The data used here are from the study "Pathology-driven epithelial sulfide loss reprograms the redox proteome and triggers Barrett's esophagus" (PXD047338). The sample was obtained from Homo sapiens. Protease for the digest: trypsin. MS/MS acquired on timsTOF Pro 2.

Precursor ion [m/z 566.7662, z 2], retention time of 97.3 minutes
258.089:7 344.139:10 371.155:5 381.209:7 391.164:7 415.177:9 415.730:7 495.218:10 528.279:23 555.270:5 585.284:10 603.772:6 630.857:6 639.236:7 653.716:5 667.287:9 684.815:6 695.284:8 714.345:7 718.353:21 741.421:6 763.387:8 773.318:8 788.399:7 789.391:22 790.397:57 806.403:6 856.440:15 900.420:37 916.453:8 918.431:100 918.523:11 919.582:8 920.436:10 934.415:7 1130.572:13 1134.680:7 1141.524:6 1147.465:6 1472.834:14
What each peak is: 344.139 is b3 | 381.209 is y3 | 415.177 is b4 | 528.279 is y4 | 718.353 is y5 | 789.391 is y6 | 900.420 is y7-H2O | 918.431 is y7
Shortlist:
1) DVEAW(+3.99)FFSK - probable, 90%
Chemical formula: C54H73N11O16 | Theoretical neutral mass: 1131.5237 Da | Precursor mass error: -5.1 ppm | Explained intensity: 43% | Cleavages seen: 5 of 8 | From protein: Keratin, type I cytoskeletal 15 (KRT15, P19012) | Location: 292-300